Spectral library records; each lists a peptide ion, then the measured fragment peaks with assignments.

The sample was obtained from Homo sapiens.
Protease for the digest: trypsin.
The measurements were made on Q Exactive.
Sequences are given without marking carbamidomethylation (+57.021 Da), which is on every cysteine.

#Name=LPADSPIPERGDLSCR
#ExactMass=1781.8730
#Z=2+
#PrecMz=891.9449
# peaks
535.266=7% <y4>
707.314=1% <y6>
814.443=3%
852.422=3%
863.415=1% <y7>
977.505=3%
1029.476=2%
1072.484=10% <y9-NH3>
1076.575=2% <b10>
1089.509=2% <y9>
1185.569=1% <y10-NH3>
1230.596=2%
1239.631=6%
1248.622=15% <b12>
1282.621=5% <y11-NH3>
1299.647=2% <y11>
1338.709=2%
1356.669=1%
1368.663=2% <y12-H2O>
1369.657=3% <y12-NH3>
1386.680=38% <y12>
1484.677=2% <y13-NH3>
1501.709=2% <y13>
1517.746=1%
1555.713=2% <y14-NH3>
1580.777=2% <a15>
1608.769=2% <b15>
1626.795=3%
1652.775=1% <y15-NH3>
1669.795=3% <y15>
1691.860=2%
1747.846=1%
1752.874=2%
1764.865=11%
1782.881=100% <prec>
Estimated confidence: 99%

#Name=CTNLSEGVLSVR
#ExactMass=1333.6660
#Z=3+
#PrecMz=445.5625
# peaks
120.081=2%
129.102=5%
141.066=3%
167.056=2%
169.134=3%
175.119=5% <y1>
197.129=2%
199.071=2%
211.009=2%
244.075=2% <b2-H2O>
257.161=3% <y2-NH3>
262.085=6% <b2>
274.187=3% <y2>
310.212=1%
329.183=1% <internal TNL>
341.016=2%
342.996=1%
344.193=3% <y3-NH3>
355.198=3%
358.118=7% <b3-H2O>
359.028=30%
361.219=39% <y3>
372.225=4%
376.128=18% <b3>
388.292=2%
450.276=1%
461.216=6% <a4>
468.285=3%
474.304=100% <y4>
489.212=17% <b4>
517.334=2%
520.278=1%
522.218=2%
541.207=3%
546.235=2%
558.234=14% <b5-H2O>
573.372=13% <y5>
576.244=5% <b5>
610.406=2%
612.379=3% <y6-H2O>
614.387=15%
619.292=3%
630.393=48% <y6>
653.285=2%
669.271=2%
687.275=2% <b6-H2O>
687.278=2%
709.260=2%
727.271=5%
734.348=2%
741.427=9% <y7-H2O>
744.293=8% <b7-H2O>
754.373=3%
759.437=23% <y7>
761.456=7%
762.310=10% <b7>
782.371=2%
831.419=1%
876.485=3%
913.549=5%
973.492=4%
991.510=15%
1119.601=8%
1282.667=3%
Estimated confidence: 99%